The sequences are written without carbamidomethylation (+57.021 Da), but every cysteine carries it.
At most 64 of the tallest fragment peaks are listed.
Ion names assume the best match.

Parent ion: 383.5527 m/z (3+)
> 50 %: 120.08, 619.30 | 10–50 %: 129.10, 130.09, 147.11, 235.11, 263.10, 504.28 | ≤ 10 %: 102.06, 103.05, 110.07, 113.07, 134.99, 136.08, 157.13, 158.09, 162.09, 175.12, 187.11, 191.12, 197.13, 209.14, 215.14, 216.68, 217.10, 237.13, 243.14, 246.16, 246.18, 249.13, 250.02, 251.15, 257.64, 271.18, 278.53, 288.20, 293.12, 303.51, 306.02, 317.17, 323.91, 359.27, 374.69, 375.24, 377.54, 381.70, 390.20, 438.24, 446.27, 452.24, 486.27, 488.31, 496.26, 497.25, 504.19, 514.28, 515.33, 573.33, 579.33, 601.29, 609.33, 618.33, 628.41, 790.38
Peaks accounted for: {"147.11": "y1 +K", "246.18": "y2 +V", "359.27": "y3 +L", "488.31": "y4 +E", "514.28": "b4", "257.64": "b4^2+", "790.38": "b6 +FE", "452.24": "b7^2+ +L", "129.10": "y1-18", "130.09": "y1-17", "191.12": "b3-18^2+", "496.26": "b4-18", "497.25": "b4-17", "249.13": "b4-17^2+", "377.54": "precursor-18^3+", "390.20": "internal FEL", "102.06": "immonium E", "120.08": "immonium F"}
Match: RKNDFELVK (confidence 0.99)
Modified residues: none
Calculated monoisotopic mass: 1147.6350 Da
Error: +1.1 ppm
Bonds covered: 5 of 8

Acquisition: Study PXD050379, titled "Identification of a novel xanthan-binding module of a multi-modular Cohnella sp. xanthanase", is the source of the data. Source organism: Cohnella sp. Culture supernatants in LDS buffer, short NuPAGE run, in-gel trypsin digestion; nanoLC C18 110 min gradient on Q Exactive HF-X, positive DDA HCD; MaxQuant LFQ. Digest: trypsin. The experiment used HCD for fragmentation.